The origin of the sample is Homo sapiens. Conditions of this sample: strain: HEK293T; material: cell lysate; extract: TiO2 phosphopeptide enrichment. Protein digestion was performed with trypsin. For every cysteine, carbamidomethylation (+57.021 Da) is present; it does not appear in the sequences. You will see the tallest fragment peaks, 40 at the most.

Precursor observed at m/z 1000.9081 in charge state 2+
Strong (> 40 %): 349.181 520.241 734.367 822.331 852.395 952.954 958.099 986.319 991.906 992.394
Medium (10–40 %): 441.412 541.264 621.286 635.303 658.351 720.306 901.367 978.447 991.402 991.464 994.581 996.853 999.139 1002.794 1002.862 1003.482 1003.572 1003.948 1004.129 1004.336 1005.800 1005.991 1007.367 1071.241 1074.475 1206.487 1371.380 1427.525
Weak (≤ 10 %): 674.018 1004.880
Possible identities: {"KDFETLY[Phospho]NDCTNASSR": 0.65, "another sequence or form": 0.35}
Observed mass: 1999.802 Da
Peak annotations: 991.906 = prec-H2O²⁺, 349.181 = y3, 992.394 = prec-NH3²⁺, 520.241 = b4, 734.367 = b6, 635.303 = y6, 621.286 = b5, 1206.487 = b9, 1007.367 = y9-NH3